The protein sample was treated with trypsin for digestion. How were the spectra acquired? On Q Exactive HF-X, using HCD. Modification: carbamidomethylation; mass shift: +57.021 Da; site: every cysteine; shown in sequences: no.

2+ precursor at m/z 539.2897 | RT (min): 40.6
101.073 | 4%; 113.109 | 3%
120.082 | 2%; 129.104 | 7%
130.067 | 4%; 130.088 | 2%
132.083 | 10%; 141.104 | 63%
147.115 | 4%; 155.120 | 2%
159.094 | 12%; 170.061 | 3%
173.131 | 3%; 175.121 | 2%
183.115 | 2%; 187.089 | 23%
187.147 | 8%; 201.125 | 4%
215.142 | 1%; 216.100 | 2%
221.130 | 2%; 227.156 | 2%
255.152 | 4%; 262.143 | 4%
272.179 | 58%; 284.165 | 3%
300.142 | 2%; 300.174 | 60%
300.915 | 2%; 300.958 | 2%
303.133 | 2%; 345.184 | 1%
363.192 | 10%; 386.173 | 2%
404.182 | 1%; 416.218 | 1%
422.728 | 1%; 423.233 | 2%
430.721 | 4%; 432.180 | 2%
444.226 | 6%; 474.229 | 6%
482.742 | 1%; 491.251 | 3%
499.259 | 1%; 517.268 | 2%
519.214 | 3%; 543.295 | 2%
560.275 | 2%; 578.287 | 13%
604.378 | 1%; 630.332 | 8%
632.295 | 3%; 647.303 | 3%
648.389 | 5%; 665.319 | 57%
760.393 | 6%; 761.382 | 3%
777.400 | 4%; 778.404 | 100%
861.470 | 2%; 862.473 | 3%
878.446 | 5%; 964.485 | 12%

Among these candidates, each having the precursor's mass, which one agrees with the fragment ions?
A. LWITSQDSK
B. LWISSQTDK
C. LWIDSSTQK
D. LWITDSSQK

Candidate B.

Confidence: 0.99
Fragment matches:
y7 778.404
b2 300.174
a2 272.179
y6 665.319
y5 578.287
y8 964.485
imm W 159.094
y3 363.192
y1-H2O 129.104
y8-NH3^2+ 474.229
y7-H2O 760.393
imm Q 101.073
y1 147.115
y2 262.143
y6-H2O 647.303
y4 491.251
y7-NH3 761.382
internal SQTD 432.180
internal SQ 216.100
y1-NH3 130.088
y5-H2O 560.275
internal SSQ 303.133
y8^2+ 482.742
internal ISSQ 416.218
internal SSQT 404.182
y3-H2O 345.184
Probably co-isolated: ISTFSVGPDR [z=2] - y1 175.121, b2 201.125, y4 444.226, y5 543.295, y6 630.332, y7 777.400, y8 878.446